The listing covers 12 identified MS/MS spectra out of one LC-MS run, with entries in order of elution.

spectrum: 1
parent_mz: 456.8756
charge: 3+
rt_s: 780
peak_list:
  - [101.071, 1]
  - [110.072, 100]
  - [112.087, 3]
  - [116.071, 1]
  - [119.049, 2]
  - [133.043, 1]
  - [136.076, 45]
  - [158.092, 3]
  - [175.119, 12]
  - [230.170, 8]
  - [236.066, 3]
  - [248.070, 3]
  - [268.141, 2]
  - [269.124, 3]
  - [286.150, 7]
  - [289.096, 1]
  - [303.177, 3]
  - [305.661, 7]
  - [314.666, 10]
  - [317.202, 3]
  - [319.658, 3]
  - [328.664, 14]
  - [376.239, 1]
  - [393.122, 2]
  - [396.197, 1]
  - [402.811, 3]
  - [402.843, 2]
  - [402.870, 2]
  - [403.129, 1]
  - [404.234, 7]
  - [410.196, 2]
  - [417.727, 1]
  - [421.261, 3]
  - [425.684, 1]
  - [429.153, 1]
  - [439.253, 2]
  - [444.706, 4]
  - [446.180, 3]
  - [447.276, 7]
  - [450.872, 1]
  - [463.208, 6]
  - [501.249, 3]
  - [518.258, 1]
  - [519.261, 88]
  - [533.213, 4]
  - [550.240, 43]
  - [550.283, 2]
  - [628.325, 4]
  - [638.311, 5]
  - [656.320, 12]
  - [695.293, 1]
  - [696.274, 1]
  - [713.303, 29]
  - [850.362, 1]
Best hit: (+229.16)-SSDHYSC(+57.02)QR (0.99)
Theoretical neutral mass: 1367.6091 Da | Backbone bonds with an ion: 8 of 8 | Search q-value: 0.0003 | From protein: WDFY family member 4 (Wdfy4, D4A748) | Taxon: Rattus norvegicus | Measured neutral mass: 1367.605 Da | Stretches of unproven order: none
Marked peaks:
101.071 imm. Q
110.072 imm. H
112.087 imm. R-NH3
133.043 imm. C(cam)
136.076 imm. Y
158.092 y1-NH3
175.119 y1
230.170 whole tag
248.070 int SC(+57.02)
286.150 y2-NH3
289.096 int C(+57.02)Q
303.177 y2
317.202 b1
319.658 b4-H2O++
328.664 b4++
376.239 a2
404.234 b2
410.196 b5++
425.684 y6++
444.706 b6-H2O++
446.180 y3-NH3
450.872 parent-H2O+++
463.208 y3
501.249 b3-H2O
519.261 b3
533.213 y4-NH3
550.240 y4
628.325 a4
638.311 b4-H2O
656.320 b4
695.293 y5-H2O
696.274 y5-NH3
713.303 y5
850.362 y6

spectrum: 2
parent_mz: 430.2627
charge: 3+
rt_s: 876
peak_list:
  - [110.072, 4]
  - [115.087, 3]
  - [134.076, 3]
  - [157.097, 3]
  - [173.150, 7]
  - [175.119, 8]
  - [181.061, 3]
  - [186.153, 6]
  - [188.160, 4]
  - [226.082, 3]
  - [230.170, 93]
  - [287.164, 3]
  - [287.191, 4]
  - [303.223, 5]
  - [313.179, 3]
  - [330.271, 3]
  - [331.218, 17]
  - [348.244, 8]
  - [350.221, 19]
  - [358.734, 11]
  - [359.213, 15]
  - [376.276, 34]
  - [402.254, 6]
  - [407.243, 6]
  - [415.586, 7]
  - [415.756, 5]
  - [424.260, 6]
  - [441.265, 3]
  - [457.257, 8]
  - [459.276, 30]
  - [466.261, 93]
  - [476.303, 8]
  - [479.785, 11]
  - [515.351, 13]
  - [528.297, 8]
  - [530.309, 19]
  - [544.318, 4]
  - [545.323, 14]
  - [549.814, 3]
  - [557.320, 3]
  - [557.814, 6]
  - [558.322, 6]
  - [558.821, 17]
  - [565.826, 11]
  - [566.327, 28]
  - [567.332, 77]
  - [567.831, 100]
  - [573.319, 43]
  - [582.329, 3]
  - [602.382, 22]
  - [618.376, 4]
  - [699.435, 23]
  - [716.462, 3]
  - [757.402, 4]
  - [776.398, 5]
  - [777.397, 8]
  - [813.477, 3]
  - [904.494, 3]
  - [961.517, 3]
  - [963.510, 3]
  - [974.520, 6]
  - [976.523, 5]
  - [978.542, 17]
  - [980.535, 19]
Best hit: (+229.16)-TQNPSRK(+229.16) (0.99)
Theoretical neutral mass: 1287.7665 Da | Backbone bonds with an ion: 5 of 6 | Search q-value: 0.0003 | From protein: Poly [ADP-ribose] polymerase 1 (Parp1, P27008) | Taxon: Rattus norvegicus | Measured neutral mass: 1287.766 Da | Stretches of unproven order: P4-S5
Marked peaks:
230.170 whole tag
303.223 a1
331.218 b1
350.221 y4-NH3++
358.734 y4++
376.276 y1
407.243 y5-NH3++
415.756 y5++
424.260 parent-H2O+++
441.265 b2-H2O
457.257 b6++
459.276 b2
479.785 y6++
515.351 y2-NH3
545.323 a3
573.319 b3
602.382 y3-NH3
699.435 y4-NH3
716.462 y4
757.402 b5
813.477 y5-NH3

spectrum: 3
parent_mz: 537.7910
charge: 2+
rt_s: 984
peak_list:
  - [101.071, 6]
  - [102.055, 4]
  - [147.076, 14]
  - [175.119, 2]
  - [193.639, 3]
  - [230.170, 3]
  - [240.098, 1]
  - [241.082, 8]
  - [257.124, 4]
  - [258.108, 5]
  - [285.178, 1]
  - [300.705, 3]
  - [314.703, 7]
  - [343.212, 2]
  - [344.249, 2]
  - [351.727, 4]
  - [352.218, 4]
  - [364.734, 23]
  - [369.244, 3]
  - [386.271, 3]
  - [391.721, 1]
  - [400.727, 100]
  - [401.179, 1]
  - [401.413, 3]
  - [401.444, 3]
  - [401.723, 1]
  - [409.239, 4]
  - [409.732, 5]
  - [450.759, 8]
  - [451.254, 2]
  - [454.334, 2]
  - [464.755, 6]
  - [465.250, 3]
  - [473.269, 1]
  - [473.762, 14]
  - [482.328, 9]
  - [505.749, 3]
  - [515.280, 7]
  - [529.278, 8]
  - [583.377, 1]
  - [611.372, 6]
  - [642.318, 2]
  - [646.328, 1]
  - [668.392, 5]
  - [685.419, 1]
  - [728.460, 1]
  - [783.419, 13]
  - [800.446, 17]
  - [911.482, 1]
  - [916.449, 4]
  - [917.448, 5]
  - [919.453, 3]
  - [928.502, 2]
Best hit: (+229.16)-RIEGDQQ (0.85) or other (0.15)
Theoretical neutral mass: 1073.5668 Da | Backbone bonds with an ion: 4 of 6 | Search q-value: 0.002 | From protein: Tropomodulin 3 (Tmod3, A6I1D5) | Taxon: Rattus norvegicus | Measured neutral mass: 1073.567 Da | Stretches of unproven order: I2-G4
Marked peaks:
101.071 imm. Q
102.055 imm. E
147.076 y1
230.170 whole tag
257.124 y2-H2O
258.108 y2-NH3
343.212 b4++
386.271 b1
391.721 b5-H2O++
400.727 b5++
464.755 b6++
482.328 b2-NH3
529.278 parent-NH3++
611.372 b3-NH3
668.392 b4-NH3
685.419 b4
783.419 b5-NH3
800.446 b5
911.482 b6-NH3
928.502 b6

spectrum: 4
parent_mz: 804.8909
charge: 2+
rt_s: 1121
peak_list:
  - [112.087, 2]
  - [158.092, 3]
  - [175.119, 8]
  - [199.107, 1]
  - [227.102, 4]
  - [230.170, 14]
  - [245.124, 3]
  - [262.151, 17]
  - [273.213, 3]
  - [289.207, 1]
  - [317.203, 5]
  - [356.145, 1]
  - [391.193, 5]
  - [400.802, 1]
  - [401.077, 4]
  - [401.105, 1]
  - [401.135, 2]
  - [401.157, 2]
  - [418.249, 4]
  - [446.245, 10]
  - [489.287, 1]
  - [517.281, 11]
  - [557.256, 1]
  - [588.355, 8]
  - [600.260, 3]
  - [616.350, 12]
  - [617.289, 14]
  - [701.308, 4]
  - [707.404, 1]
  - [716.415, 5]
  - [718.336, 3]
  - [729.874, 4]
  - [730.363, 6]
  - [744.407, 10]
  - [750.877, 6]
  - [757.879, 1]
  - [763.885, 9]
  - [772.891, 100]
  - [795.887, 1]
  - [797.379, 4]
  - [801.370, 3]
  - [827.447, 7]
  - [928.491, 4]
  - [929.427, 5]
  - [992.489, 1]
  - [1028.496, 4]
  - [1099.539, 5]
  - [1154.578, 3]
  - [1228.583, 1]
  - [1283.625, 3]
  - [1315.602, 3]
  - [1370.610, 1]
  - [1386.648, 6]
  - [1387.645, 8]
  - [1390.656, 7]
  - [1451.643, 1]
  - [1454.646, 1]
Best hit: (+229.16)-SEAVQM(+15.99)TPEESR (0.99)
Theoretical neutral mass: 1607.7664 Da | Backbone bonds with an ion: 10 of 11 | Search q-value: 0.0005 | Measured neutral mass: 1607.767 Da | Stretches of unproven order: P8-E9
Marked peaks:
112.087 imm. R-NH3
158.092 y1-NH3
175.119 y1
230.170 whole tag
245.124 y2-NH3
262.151 y2
289.207 a1
317.203 b1
356.145 int PEE
391.193 y3
418.249 a2
446.245 b2
489.287 a3
517.281 b3
588.355 a4
600.260 y5-NH3
616.350 b4
617.289 y5
701.308 y6-NH3
716.415 a5
718.336 y6
744.407 b5
772.891 parent-CH4SO++
795.887 parent-H2O++
801.370 y7-CH4SO
827.447 b6-CH4SO
928.491 b7-CH4SO
929.427 y8-CH4SO
992.489 b7
1028.496 y9-CH4SO
1099.539 y10-CH4SO
1228.583 y11-CH4SO
1283.625 b10-CH4SO

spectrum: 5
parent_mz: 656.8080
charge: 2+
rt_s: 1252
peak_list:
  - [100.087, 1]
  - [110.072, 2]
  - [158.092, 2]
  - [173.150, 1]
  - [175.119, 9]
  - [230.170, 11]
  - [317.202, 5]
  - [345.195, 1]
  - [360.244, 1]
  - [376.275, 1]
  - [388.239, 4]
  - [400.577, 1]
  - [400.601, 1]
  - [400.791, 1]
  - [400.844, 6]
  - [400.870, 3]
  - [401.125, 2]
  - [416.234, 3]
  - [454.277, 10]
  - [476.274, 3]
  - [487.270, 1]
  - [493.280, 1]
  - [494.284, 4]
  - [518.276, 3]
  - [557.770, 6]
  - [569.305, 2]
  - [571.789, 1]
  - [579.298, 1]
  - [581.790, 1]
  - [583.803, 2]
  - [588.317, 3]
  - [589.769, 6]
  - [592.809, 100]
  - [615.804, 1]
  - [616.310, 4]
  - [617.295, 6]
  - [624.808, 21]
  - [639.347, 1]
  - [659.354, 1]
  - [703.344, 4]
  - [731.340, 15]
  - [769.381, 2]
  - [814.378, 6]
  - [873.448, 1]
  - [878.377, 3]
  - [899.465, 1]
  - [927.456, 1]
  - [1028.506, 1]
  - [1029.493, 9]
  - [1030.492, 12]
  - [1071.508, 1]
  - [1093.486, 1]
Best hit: (+229.16)-GEAEDM(+15.99)LM(+15.99)R (0.90)
Theoretical neutral mass: 1311.6002 Da | Backbone bonds with an ion: 6 of 8 | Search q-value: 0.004 | From protein: 1-phosphatidylinositol 4,5-bisphosphate phosphodiesterase gamma-2 (Plcg2, P24135) | Taxon: Rattus norvegicus | Measured neutral mass: 1311.601 Da | Stretches of unproven order: G1-E2, L7-M8
Marked peaks:
158.092 y1-NH3
175.119 y1
230.170 whole tag
388.239 a2
416.234 b2
487.270 b3
518.276 y4-CH4SO
588.317 a4
616.310 b4
624.808 parent-CH4SO++
703.344 a5
731.340 b5
814.378 b6-CH4SO
878.377 b6
927.456 b7-CH4SO

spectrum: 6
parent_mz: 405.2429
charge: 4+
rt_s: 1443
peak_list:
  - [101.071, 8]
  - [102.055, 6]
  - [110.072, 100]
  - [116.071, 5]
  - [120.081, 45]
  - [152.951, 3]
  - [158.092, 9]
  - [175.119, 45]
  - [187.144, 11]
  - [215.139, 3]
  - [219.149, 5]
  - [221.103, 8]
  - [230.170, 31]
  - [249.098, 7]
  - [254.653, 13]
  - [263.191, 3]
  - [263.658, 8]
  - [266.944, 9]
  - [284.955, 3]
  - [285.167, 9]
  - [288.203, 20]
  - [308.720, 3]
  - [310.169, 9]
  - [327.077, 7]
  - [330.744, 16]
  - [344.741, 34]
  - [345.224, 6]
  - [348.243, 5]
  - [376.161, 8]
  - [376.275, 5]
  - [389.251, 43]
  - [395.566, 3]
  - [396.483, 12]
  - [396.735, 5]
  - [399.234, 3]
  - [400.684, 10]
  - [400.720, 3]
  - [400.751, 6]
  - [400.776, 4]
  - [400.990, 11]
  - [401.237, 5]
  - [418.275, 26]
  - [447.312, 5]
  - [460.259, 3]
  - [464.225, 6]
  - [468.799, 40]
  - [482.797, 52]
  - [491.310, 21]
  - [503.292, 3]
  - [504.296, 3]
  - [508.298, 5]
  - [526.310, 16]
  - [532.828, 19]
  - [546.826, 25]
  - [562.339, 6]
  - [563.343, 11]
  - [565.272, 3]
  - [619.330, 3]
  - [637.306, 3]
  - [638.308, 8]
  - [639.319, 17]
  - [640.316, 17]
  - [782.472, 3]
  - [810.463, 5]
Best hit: (+229.16)-TK(+229.16)FEQHTIR (0.99)
Theoretical neutral mass: 1616.9404 Da | Backbone bonds with an ion: 7 of 8 | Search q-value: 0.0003 | From protein: Mitofusin-1 (Mfn1, Q8R4Z9) | Taxon: Rattus norvegicus | Measured neutral mass: 1616.942 Da | Stretches of unproven order: T1-K2
Marked peaks:
101.071 imm. Q
102.055 imm. E
110.072 imm. H
120.081 imm. F
158.092 y1-NH3
175.119 y1
187.144 int TI-CO
215.139 int TI
230.170 whole tag
254.653 y4-H2O++
263.658 y4++
288.203 y2
344.741 b2++
389.251 y3
400.990 parent-NH3++++
418.275 b3++
482.797 b4++
508.298 y4-H2O
526.310 y4
546.826 b5++

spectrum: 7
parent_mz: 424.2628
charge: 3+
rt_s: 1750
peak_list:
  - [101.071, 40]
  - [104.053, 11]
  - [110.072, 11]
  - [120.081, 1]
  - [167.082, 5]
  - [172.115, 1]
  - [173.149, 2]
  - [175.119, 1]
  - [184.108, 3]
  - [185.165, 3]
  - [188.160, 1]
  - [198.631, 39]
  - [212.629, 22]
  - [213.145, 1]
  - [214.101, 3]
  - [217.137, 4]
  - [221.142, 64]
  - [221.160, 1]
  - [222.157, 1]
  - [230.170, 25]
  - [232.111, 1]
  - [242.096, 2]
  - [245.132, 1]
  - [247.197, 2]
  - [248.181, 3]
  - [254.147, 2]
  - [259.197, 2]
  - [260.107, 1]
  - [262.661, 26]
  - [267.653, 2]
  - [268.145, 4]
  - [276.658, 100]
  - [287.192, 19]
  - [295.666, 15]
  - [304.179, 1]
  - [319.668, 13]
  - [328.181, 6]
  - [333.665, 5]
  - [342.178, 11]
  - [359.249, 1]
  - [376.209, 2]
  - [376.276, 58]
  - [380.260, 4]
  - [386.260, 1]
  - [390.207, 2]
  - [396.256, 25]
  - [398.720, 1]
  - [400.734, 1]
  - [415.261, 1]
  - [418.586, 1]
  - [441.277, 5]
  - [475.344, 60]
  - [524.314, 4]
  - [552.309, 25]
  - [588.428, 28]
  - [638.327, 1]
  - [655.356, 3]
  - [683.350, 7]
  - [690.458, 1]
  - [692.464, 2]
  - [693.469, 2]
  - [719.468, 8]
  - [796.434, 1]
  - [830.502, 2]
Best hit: (+229.16)-GHQMLVK(+229.16) (0.99)
Theoretical neutral mass: 1269.7633 Da | Backbone bonds with an ion: 6 of 6 | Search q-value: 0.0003 | From protein: Calcium homeostasis endoplasmic reticulum protein (Cherp, D3ZAX5) | Taxon: Rattus norvegicus | Measured neutral mass: 1269.767 Da | Stretches of unproven order: none
Marked peaks:
101.071 imm. Q
104.053 imm. M
110.072 imm. H
212.629 b2++
217.137 int ML-CO
230.170 whole tag
232.111 int QM-CO
245.132 int ML
259.197 a1
260.107 int QM
267.653 b3-H2O++
268.145 b3-NH3++
276.658 b3++
287.192 b1
333.665 b4-NH3++
342.178 b4++
359.249 y1-NH3
376.276 y1
390.207 b5-NH3++
396.256 a2
398.720 b5++
418.586 parent-NH3+++
475.344 y2
524.314 a3
552.309 b3
588.428 y3
655.356 a4
683.350 b4
719.468 y4
796.434 b5
830.502 y5-NH3

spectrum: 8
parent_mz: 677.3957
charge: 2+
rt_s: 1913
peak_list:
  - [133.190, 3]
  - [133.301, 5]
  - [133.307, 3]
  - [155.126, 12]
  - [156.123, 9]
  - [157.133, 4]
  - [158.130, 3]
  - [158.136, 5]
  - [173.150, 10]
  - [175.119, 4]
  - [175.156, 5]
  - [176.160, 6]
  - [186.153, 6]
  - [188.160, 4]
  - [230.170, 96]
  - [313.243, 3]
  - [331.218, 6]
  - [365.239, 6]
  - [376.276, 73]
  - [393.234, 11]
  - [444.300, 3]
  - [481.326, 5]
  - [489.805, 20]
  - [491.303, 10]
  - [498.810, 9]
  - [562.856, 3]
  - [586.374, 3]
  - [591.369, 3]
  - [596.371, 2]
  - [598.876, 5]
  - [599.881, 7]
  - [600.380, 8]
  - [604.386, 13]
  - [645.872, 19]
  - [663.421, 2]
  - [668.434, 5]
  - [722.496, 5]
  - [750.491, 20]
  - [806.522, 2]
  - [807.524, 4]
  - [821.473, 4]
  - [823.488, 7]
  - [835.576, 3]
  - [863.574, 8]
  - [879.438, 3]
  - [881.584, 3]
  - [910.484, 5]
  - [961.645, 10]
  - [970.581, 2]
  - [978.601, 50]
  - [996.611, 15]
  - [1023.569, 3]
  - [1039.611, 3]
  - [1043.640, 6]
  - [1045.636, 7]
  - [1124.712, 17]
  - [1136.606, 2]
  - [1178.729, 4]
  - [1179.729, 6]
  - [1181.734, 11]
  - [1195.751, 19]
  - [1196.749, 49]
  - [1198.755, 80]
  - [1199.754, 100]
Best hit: (+229.16)-TLSC(+57.02)TSVK(+229.16) (0.90)
Theoretical neutral mass: 1352.7739 Da | Backbone bonds with an ion: 5 of 7 | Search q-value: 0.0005 | From protein: Resistin-like gamma (Retnlg, G3V686) | Taxon: Rattus norvegicus | Measured neutral mass: 1352.777 Da | Stretches of unproven order: S3-C4, T5-S6
Marked peaks:
230.170 whole tag
331.218 b1
376.276 y1
444.300 b2
663.421 y4
879.438 b6
910.484 y6
1023.569 y7

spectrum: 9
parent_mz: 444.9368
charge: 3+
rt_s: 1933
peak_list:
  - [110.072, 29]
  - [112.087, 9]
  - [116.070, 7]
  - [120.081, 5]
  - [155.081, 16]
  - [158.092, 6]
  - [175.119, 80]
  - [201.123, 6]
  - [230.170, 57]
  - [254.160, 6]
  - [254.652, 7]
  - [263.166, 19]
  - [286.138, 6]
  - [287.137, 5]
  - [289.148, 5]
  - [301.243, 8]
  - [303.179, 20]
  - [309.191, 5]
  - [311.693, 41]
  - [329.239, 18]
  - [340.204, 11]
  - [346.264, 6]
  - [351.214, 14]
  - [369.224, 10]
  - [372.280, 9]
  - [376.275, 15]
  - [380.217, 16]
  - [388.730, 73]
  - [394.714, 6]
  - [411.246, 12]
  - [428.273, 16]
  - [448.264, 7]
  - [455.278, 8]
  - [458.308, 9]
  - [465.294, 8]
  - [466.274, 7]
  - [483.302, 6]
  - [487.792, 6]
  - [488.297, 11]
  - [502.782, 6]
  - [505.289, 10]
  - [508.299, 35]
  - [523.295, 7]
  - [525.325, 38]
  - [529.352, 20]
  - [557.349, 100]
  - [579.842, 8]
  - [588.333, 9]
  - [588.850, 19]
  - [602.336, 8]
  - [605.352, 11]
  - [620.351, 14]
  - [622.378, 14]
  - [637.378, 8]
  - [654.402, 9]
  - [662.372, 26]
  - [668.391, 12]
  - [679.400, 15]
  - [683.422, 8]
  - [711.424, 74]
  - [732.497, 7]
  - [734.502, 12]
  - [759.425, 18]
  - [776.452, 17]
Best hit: (+229.16)-VDIPGPPPRR (0.99)
Theoretical neutral mass: 1331.7877 Da | Backbone bonds with an ion: 7 of 9 | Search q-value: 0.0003 | From protein: Kelch domain containing 4 (Klhdc4, D3ZU48) | Taxon: Rattus norvegicus | Measured neutral mass: 1331.789 Da | Stretches of unproven order: D2-I3, P8-R9
Marked peaks:
112.087 imm. R-NH3
155.081 int PG
158.092 y1-NH3
175.119 y1
230.170 whole tag
254.160 int PR
254.652 y4-NH3++
263.166 y4++
301.243 a1
303.179 y5-NH3++
311.693 y5++
329.239 b1
340.204 y6++
351.214 int PPR
380.217 y7-NH3++
388.730 y7++
411.246 y3-NH3
428.273 y3
448.264 int PPPR
502.782 y9++
508.299 y4-NH3
525.325 y4
529.352 a3
557.349 b3
579.842 b9++
602.336 int PGPPPR
605.352 y5-NH3
622.378 y5
654.402 b4
662.372 y6-NH3
679.400 y6
711.424 b5
759.425 y7-NH3
776.452 y7

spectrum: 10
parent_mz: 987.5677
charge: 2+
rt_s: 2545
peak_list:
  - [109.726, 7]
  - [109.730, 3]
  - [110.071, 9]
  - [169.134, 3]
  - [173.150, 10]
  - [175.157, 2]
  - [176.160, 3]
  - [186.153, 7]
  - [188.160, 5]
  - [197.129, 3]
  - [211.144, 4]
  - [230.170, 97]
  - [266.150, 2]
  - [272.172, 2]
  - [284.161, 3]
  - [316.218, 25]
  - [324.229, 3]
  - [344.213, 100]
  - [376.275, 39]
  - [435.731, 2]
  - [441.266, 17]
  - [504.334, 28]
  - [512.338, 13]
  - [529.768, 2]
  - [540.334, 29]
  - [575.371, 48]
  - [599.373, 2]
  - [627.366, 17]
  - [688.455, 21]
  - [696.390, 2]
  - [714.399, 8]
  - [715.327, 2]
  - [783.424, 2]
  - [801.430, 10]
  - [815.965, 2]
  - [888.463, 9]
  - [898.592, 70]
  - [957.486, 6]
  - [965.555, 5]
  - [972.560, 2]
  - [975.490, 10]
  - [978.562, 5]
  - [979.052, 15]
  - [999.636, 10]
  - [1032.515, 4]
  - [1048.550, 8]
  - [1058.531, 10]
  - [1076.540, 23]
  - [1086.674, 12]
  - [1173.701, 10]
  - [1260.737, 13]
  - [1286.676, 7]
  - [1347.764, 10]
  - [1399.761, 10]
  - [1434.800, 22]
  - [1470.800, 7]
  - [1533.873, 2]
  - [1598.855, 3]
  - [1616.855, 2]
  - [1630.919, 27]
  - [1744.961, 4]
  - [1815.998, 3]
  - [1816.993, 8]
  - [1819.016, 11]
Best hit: (+229.16)-NPVSSSSSTPLLAQK(+229.16) (0.99)
Theoretical neutral mass: 1973.1199 Da | Backbone bonds with an ion: 13 of 14 | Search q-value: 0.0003 | From protein: Similar to SLAM family member 7 (Predicted), isoform CRA_a (Slamf7, A6JG05) | Taxon: Rattus norvegicus | Measured neutral mass: 1973.121 Da | Stretches of unproven order: P10-L11
Marked peaks:
169.134 int PV-CO
197.129 int PV
211.144 int PL
230.170 whole tag
266.150 int PVS-H2O
284.161 int PVS
316.218 a1
324.229 int PLL
344.213 b1
376.275 y1
441.266 b2
504.334 y2
512.338 a3
540.334 b3
575.371 y3
599.373 a4
627.366 b4
688.455 y4
696.390 b5-H2O
714.399 b5
783.424 b6-H2O
801.430 b6
815.965 y14++
888.463 b7
898.592 y6
957.486 b8-H2O
975.490 b8
978.562 parent-H2O++
979.052 parent-NH3++
999.636 y7
1048.550 a9
1058.531 b9-H2O
1076.540 b9
1086.674 y8
1173.701 y9
1260.737 y10
1286.676 b11
1347.764 y11
1399.761 b12
1434.800 y12
1470.800 b13
1533.873 y13
1598.855 b14
1630.919 y14

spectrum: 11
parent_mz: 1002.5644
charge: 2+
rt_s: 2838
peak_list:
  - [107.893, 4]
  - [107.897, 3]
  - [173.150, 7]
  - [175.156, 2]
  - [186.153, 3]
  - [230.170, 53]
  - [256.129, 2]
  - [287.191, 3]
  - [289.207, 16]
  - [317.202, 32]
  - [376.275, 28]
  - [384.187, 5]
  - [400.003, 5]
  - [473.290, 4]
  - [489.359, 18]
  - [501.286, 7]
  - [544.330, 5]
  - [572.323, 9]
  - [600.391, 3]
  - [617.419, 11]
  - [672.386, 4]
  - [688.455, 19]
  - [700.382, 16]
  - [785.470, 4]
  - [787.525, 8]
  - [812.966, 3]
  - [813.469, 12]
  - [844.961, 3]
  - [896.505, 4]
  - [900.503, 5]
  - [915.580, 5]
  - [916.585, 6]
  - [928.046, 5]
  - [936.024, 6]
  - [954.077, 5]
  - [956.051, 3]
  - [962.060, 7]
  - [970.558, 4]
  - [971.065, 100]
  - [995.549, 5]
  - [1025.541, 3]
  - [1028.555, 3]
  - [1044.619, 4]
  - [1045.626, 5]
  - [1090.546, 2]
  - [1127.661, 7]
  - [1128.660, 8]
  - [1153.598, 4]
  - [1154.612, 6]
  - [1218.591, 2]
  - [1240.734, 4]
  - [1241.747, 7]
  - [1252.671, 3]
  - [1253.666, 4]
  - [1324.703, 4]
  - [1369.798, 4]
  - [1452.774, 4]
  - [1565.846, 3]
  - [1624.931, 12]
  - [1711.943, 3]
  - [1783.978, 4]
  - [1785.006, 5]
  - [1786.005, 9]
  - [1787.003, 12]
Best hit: (+229.16)-SPSAQLM(+15.99)EQVAQLK(+229.16) (0.99)
Theoretical neutral mass: 2003.1127 Da | Backbone bonds with an ion: 12 of 13 | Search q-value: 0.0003 | Measured neutral mass: 2003.114 Da | Stretches of unproven order: P2-S3
Marked peaks:
230.170 whole tag
256.129 int PSA
289.207 a1
317.202 b1
376.275 y1
384.187 int PSAQ
473.290 a3
489.359 y2
501.286 b3
544.330 a4
572.323 b4
600.391 y3-NH3
617.419 y3
672.386 a5
688.455 y4
700.382 b5
785.470 a6
787.525 y5
813.469 b6
896.505 b7-CH4SO
915.580 y6
916.585 y6 M+1
970.558 parent-CH4SO++
1025.541 b8-CH4SO
1044.619 y7
1045.626 y7 M+1
1127.661 y8-CH4SO
1128.660 y8-CH4SO M+1
1153.598 b9-CH4SO
1252.671 b10-CH4SO
1253.666 b10-CH4SO M+1

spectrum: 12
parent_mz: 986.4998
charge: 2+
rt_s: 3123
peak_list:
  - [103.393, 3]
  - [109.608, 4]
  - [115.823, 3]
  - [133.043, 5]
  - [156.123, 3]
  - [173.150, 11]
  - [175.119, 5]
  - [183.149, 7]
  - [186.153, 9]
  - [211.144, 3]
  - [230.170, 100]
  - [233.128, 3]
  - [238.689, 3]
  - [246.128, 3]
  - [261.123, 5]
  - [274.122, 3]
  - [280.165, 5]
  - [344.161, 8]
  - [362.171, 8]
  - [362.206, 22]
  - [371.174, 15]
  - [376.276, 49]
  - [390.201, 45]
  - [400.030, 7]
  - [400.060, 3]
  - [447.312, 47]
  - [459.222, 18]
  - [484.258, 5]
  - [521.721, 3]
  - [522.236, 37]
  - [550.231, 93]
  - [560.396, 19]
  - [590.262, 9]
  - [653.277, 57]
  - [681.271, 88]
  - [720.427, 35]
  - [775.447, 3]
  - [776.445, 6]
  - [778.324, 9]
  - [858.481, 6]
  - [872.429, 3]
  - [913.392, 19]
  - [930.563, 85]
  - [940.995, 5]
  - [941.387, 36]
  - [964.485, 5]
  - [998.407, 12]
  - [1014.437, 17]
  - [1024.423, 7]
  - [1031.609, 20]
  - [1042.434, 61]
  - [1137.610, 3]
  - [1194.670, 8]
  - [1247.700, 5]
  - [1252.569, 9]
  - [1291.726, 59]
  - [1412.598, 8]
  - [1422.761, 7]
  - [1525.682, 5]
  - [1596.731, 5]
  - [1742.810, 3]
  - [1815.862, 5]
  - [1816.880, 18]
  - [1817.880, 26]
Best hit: (+229.16)-C(+57.02)C(+57.02)MPYTPIC(+57.02)IAK(+229.16) (0.99)
Theoretical neutral mass: 1970.9856 Da | Backbone bonds with an ion: 10 of 11 | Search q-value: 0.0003 | From protein: Xaa-Pro aminopeptidase 1 (Xpnpep1, O54975) | Taxon: Rattus norvegicus | Measured neutral mass: 1970.985 Da | Stretches of unproven order: P7-I8
Marked peaks:
133.043 imm. C(cam)
183.149 int PI-CO
211.144 int PI
230.170 whole tag
233.128 int PY-CO
246.128 int IC(+57.02)-CO
261.123 int PY
274.122 int IC(+57.02)
344.161 int PYT-H2O
362.171 int PYT
362.206 a1
371.174 int PIC(+57.02)
376.276 y1
390.201 b1
447.312 y2
459.222 int PYTP
484.258 int PIC(+57.02)I
522.236 a2
550.231 b2
560.396 y3
653.277 a3
681.271 b3
720.427 y4
778.324 b4
913.392 a5
930.563 y6
941.387 b5
1014.437 a6
1024.423 b6-H2O
1031.609 y7
1042.434 b6
1194.670 y8
1252.569 b8
1291.726 y9
1412.598 b9
1422.761 y10
1525.682 b10
1596.731 b11

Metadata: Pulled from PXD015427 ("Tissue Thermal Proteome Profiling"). The analysed material came from Rattus norvegicus. The protein sample was treated with trypsin for digestion. The mass spectrometer used was Q Exactive, with HCD as the fragmentation method.